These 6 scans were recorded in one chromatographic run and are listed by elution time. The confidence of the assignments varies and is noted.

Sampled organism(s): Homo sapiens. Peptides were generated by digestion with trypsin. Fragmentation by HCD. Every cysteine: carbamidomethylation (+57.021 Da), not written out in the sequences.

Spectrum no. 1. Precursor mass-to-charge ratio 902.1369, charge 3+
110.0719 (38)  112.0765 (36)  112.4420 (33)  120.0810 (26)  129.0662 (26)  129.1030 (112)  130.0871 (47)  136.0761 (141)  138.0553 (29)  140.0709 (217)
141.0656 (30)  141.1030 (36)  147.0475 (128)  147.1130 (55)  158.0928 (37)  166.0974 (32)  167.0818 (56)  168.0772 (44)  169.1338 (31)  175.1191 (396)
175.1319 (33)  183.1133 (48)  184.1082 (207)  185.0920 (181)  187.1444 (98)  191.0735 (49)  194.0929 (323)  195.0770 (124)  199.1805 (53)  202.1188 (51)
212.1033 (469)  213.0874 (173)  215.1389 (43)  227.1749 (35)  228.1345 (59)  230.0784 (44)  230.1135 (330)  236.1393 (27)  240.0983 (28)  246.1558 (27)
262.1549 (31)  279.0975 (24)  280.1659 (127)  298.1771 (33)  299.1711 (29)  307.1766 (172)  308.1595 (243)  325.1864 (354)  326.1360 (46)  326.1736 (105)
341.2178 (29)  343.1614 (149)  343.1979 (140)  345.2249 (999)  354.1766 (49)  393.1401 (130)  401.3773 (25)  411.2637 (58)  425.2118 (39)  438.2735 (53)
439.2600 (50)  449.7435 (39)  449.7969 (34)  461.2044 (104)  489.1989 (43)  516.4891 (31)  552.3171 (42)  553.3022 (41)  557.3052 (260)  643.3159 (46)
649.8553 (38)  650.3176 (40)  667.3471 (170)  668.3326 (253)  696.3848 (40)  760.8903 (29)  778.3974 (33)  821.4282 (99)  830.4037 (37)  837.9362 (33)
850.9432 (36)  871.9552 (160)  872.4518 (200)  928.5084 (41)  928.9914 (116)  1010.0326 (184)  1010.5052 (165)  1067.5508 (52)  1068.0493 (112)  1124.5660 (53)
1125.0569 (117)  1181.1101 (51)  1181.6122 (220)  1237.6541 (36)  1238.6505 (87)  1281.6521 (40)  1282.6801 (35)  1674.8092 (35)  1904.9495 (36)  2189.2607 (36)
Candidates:
1. QTILNDYITSQQMQVNLRPDVAR with an M+1 precursor, 90%
Fragment annotation:
mz,ion
136.0761,imm(Y)
158.0928,y1-NH3
175.1191,y1
187.1444,internal-TI-CO
199.1805,internal-IL-CO
202.1188,a2
212.1033,b2-H2O
213.0874,b2-NH3
215.1389,internal-TI
227.1749,internal-IL
228.1345,internal-LN
230.0784,internal-ND
230.1135,b2
246.1558,y2
279.0975,internal-DY
325.1864,b3-H2O
326.1736,b3-NH3
341.2178,internal-ILN
343.1614,internal-LND
343.1979,b3
345.2249,y3
393.1401,internal-NDY
438.2735,b4-H2O
439.2600,b4-NH3
552.3171,b5-H2O
553.3022,b5-NH3
557.3052,y5
649.8553,y11²⁺
667.3471,b6-H2O
668.3326,b6-NH3
696.3848,y6-NH3
821.4282,y14²⁺
830.4037,b7-H2O
871.9552,y15²⁺
872.4518,y15²⁺ isotope
928.5084,y16²⁺
1010.0326,y17²⁺
1067.5508,y18²⁺
1068.0493,y18²⁺ isotope
1124.5660,y19²⁺
1181.1101,y20²⁺
1181.6122,y20²⁺ isotope
1237.6541,y21²⁺

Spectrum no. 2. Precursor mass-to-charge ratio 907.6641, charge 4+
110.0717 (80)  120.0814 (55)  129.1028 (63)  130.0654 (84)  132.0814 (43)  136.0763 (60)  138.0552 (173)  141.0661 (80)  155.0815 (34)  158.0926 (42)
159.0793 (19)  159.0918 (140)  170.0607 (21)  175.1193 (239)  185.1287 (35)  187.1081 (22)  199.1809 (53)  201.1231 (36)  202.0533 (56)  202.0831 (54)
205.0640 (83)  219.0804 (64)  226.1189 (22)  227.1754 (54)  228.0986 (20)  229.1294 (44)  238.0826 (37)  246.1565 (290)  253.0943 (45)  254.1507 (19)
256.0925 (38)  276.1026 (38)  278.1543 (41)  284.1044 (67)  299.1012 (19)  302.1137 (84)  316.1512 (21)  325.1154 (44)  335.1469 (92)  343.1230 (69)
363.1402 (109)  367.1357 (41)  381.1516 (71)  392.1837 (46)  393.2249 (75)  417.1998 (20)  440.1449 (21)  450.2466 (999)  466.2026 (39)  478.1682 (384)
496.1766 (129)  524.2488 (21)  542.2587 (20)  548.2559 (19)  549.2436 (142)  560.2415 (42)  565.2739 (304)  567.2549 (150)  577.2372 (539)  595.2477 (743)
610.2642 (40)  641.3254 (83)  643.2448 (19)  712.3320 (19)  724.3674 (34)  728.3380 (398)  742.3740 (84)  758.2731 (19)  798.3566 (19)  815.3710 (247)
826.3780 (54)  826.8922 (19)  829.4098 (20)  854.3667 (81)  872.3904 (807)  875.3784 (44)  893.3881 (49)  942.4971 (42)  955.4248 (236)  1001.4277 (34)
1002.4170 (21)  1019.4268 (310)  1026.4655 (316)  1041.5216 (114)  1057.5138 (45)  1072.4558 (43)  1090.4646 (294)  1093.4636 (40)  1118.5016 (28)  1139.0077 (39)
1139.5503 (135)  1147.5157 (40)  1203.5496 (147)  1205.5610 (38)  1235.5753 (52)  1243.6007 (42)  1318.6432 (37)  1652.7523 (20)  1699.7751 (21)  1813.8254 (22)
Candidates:
1. EGGHDVPSNKDVTSLDWNSDGTLLAM(+15.99)GSYDGFAR, 99%
Fragment annotation:
mz,ion
110.0717,imm(H)
120.0814,imm(F)
136.0763,imm(Y)
158.0926,y1-NH3
159.0793,a2
159.0918,imm(W)
175.1193,y1
185.1287,internal-LA
199.1809,internal-LL-CO
201.1231,internal-VT
202.0831,internal-SN
205.0640,internal-M(+15.99)G
219.0804,internal-AM(+15.99)
227.1754,internal-LL
229.1294,y2-NH3
246.1565,y2
253.0943,internal-HD
276.1026,internal-AM(+15.99)G
302.1137,internal-DW
316.1512,internal-DVT
363.1402,b4-H2O
367.1357,internal-GGHD
381.1516,b4
393.2249,y3
417.1998,internal-TSLD
450.2466,y4
478.1682,b5-H2O
496.1766,b5
542.2587,internal-PSNKD
560.2415,b11-NH3²⁺
565.2739,y5
567.2549,a6
577.2372,b6-H2O
595.2477,b6
641.3254,internal-PSNKDV
712.3320,b14²⁺
728.3380,y6
815.3710,y7
826.3780,b16²⁺
872.3904,y8
955.4248,y9-CH4SO
1019.4268,y9
1026.4655,y10-CH4SO
1072.4558,y10-H2O
1090.4646,y10
1139.5503,y11-CH4SO
1203.5496,y11
1235.5753,b12

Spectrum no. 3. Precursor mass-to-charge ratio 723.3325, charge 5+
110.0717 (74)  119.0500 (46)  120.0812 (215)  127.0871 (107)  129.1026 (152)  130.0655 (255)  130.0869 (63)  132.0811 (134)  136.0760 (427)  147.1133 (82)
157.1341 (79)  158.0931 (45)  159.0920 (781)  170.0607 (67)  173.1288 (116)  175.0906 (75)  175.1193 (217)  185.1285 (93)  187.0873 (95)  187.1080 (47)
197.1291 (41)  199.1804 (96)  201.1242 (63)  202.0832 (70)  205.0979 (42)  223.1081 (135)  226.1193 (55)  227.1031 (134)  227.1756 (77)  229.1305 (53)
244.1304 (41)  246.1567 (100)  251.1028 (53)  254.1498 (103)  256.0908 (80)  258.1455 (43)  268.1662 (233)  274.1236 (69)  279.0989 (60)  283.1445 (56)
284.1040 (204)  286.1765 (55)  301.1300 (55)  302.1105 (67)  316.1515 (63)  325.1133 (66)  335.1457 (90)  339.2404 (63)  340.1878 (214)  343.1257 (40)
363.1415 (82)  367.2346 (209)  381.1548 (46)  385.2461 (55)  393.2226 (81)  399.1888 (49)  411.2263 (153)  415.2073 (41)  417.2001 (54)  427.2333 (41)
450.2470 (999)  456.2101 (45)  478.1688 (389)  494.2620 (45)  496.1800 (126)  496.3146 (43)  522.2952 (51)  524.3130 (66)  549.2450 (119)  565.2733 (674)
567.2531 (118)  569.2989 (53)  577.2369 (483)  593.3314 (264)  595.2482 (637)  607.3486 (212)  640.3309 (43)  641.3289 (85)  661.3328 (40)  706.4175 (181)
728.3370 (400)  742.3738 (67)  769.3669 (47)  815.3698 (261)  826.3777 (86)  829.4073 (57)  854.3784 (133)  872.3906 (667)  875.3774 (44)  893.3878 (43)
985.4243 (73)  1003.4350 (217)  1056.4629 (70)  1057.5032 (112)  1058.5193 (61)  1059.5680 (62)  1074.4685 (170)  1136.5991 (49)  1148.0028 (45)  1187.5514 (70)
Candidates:
1. EGGHDVPSNKDVTSLDWNSDGTLLAMGSYDGFAR with an M+1 precursor, 80%
2. EGGHDVPSNKDVTSLDWN(+0.98)SDGTLLAMGSYDGFAR, 10%
A deamidated peptide is hard to tell from a heavier isotope of the unmodified one.
Fragment annotation, taking the likeliest candidate:
mz,ion
110.0717,imm(H)
120.0812,imm(F)
136.0760,imm(Y)
157.1341,internal-LA-CO
158.0931,y1-NH3
159.0920,imm(W)
173.1288,internal-VT-CO
175.1193,y1
185.1285,internal-LA
197.1291,internal-VP
199.1804,internal-LL-CO
201.1242,internal-VT
202.0832,internal-SN
205.0979,internal-GF
223.1081,internal-SY-CO
227.1756,internal-LL
229.1305,y2-NH3
244.1304,internal-KD
246.1567,y2
251.1028,internal-SY
279.0989,internal-YD
301.1300,internal-WN
316.1515,internal-DVT
363.1415,b4-H2O
381.1548,b4
385.2461,internal-GTLL
393.2226,y3
399.1888,internal-DVPS
417.2001,internal-TSLD
427.2333,internal-PSNK
450.2470,y4
478.1688,b5-H2O
496.1800,b5
565.2733,y5
567.2531,a6
577.2369,b6-H2O
595.2482,b6
641.3289,internal-PSNKDV
728.3370,y6
815.3698,y7
826.3777,b16²⁺
854.3784,y8-H2O
872.3906,y8
985.4243,y9-H2O
1003.4350,y9
1056.4629,y10-H2O
1074.4685,y10
1148.0028,b22-NH3²⁺
1187.5514,y11

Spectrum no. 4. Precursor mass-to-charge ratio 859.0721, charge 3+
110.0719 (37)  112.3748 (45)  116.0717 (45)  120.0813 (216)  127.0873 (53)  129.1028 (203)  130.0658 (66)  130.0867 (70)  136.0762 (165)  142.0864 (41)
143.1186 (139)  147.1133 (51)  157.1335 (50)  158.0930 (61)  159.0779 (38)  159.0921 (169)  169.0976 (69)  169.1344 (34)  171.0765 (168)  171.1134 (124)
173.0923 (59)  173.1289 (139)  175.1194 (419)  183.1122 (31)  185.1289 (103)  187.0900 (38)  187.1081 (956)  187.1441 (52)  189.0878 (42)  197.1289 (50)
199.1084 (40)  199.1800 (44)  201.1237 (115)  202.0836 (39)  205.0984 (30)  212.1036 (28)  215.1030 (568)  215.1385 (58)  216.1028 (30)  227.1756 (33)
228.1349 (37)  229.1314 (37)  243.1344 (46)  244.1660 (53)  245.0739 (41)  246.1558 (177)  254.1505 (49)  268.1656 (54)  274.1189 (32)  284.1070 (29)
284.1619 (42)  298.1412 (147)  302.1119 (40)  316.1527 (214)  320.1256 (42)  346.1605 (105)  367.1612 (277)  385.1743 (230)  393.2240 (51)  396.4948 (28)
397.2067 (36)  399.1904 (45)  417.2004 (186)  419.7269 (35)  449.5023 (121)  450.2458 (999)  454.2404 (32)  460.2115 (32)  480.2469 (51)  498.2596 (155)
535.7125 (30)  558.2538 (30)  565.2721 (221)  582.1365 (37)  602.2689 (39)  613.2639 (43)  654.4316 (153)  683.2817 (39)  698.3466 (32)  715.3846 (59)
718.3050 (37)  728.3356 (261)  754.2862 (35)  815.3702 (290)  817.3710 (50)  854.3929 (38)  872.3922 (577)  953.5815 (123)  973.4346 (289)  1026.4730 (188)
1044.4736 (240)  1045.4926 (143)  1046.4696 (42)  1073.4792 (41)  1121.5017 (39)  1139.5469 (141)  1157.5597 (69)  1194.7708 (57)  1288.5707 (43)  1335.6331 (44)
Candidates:
1. DVTSLDWNTN(+0.98)GTLLATGSYDGFAR, 60%
2. DVTSLDWNSEGTLLATGSYDGFAR, 25%
3. DVTSLDWN(+0.98)TNGTLLATGSYDGFAR, 10%
Fragment annotation, taking the likeliest candidate:
mz,ion
120.0813,imm(F)
136.0762,imm(Y)
157.1335,internal-LA-CO
158.0930,y1-NH3
159.0779,internal-GT
159.0921,imm(W)
171.0765,internal-TS-H2O
173.0923,internal-AT
173.1289,internal-VT-CO
175.1194,y1
183.1122,internal-VT-H2O
185.1289,internal-LA
187.1081,a2
187.1441,internal-TL-CO
189.0878,internal-TS
197.1289,internal-TL-H2O
199.1800,internal-LL-CO
201.1237,internal-VT
205.0984,internal-GF
215.1030,b2
215.1385,internal-TL
227.1756,internal-LL
229.1314,y2-NH3
246.1558,y2
274.1189,internal-DW-CO
298.1412,b3-H2O
302.1119,internal-DW
316.1527,b3
320.1256,internal-DGF
385.1743,b4-H2O
393.2240,y3
417.2004,internal-TSLD
450.2458,y4
498.2596,b5-H2O
565.2721,y5
728.3356,y6
815.3702,y7
817.3710,b7
872.3922,y8
973.4346,y9
1026.4730,y10-H2O
1044.4736,y10
1139.5469,y11-H2O
1157.5597,y11

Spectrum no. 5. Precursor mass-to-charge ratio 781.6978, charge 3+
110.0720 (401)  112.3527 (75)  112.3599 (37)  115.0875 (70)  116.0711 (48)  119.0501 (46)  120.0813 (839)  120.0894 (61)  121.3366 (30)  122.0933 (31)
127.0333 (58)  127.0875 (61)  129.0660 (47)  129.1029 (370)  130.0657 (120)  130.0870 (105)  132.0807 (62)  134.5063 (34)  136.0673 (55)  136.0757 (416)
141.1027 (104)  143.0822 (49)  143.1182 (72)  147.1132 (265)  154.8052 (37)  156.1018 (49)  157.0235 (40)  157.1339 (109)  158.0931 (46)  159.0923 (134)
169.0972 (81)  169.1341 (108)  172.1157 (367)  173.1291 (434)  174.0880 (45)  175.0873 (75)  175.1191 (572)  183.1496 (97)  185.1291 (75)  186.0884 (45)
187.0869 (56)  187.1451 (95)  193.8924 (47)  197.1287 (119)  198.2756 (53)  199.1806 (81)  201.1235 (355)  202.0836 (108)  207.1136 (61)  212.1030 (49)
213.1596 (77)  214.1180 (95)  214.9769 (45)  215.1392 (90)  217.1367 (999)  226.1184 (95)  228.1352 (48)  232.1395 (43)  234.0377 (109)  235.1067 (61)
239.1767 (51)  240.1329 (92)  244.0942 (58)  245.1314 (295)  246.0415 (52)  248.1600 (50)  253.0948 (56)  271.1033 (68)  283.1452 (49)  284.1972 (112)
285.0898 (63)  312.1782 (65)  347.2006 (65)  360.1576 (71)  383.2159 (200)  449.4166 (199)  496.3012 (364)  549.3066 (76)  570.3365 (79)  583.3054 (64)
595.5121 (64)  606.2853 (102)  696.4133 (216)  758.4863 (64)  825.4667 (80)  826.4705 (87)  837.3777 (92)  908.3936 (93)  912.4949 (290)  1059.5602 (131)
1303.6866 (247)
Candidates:
1. MLNSSFEDDPFFSESILAHR with an M+1 precursor, 85%
2. anything else, 15%
Fragment annotation:
mz,ion
110.0720,imm(H)
120.0813,imm(F)
158.0931,y1-NH3
175.1191,y1
217.1367,a2
245.1314,b2
312.1782,y2
360.1576,internal-DPF
383.2159,y3
496.3012,y4
696.4133,y6
825.4667,y7
826.4705,y7 isotope
912.4949,y8
1059.5602,y9
1303.6866,y11

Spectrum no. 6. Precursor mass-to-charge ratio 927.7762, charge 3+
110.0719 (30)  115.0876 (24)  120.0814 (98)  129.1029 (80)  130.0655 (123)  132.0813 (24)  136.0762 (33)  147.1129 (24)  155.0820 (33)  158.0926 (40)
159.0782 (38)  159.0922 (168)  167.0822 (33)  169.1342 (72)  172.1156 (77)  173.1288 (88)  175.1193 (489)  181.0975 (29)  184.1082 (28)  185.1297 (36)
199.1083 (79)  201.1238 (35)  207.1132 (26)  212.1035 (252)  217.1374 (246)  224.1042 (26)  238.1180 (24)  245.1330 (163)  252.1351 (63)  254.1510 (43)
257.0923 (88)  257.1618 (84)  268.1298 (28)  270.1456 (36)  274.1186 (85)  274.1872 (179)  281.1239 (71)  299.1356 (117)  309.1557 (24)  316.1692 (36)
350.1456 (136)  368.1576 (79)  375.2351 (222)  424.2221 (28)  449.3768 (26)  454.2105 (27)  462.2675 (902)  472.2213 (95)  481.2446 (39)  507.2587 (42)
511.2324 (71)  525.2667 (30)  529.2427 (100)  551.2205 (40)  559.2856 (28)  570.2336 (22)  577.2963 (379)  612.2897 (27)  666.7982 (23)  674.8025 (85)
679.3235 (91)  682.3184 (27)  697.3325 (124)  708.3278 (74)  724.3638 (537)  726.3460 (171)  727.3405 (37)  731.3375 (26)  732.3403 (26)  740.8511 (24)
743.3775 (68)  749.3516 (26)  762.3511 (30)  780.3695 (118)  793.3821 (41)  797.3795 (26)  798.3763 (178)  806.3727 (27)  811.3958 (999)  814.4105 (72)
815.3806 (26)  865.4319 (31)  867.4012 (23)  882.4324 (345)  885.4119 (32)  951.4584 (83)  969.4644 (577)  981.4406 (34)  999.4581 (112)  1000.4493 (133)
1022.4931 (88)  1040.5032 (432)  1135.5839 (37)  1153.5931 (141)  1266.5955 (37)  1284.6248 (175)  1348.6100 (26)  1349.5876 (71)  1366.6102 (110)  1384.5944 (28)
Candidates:
1. WSPTGPATSNPNSSIMLASASFDSTVR, 99%
Fragment annotation:
mz,ion
120.0814,imm(F)
155.0820,internal-GP
158.0926,y1-NH3
159.0782,internal-TG
159.0922,imm(W)
173.1288,internal-SI-CO
175.1193,y1
181.0975,internal-PT-H2O
184.1082,internal-NP-CO
185.1297,internal-LA
199.1083,internal-PT
201.1238,internal-SI
212.1035,internal-NP
217.1374,internal-IM-CO
245.1330,internal-IM
252.1351,internal-PAT-H2O
257.1618,y2-NH3
270.1456,internal-PAT
274.1186,b2
274.1872,y2
281.1239,internal-SNP-H2O
299.1356,internal-SNP
316.1692,internal-MLA
375.2351,y3
424.2221,internal-PTGPA
454.2105,b4-H2O
462.2675,y4
472.2213,b4
511.2324,b5-H2O
525.2667,internal-PTGPAT
529.2427,b5
559.2856,y5-H2O
577.2963,y5
679.3235,b7-H2O
697.3325,b7
724.3638,y6
780.3695,b8-H2O
793.3821,y7-H2O
798.3763,b8
811.3958,y7
867.4012,b9-H2O
882.4324,y8
885.4119,b9
951.4584,y9-H2O
969.4644,y9
981.4406,b10-H2O
999.4581,b10
1022.4931,y10-H2O
1040.5032,y10
1135.5839,y11-H2O
1153.5931,y11
1284.6248,y12
1366.6102,b14-H2O